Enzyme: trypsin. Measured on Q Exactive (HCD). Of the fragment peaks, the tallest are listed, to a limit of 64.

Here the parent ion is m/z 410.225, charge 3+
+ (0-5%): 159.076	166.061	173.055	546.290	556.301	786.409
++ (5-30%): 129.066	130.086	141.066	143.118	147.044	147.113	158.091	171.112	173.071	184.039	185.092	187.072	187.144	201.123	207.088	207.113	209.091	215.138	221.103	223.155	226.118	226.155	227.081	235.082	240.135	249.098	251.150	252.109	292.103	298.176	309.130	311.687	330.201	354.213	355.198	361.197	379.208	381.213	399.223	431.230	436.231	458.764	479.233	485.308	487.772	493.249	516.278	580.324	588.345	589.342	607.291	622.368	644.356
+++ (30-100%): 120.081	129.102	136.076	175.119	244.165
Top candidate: NHGIGQHIQPK (90%)
Modified residues: none; Elemental formula: C53H85N19O15; Calculated monoisotopic mass: 1227.6473 Da; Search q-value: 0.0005; Measured neutral mass: 1227.653 Da
Peaks accounted for: 129.102 y(1)-H2O, 130.086 y(1)-NH3, 147.113 y(1), 226.155 y(2)-H2O, 235.082 b(2)-NH3, 244.165 y(2), 252.109 b(2), 292.103 b(3)-NH3, 309.130 b(3), 311.687 y(5)++, 354.213 y(3)-H2O, 355.198 y(3)-NH3, 379.208 QHI internal, 436.231 IGQH internal, 479.233 b(5), 485.308 y(4), 493.249 b(9)++, 607.291 b(6), 622.368 y(5)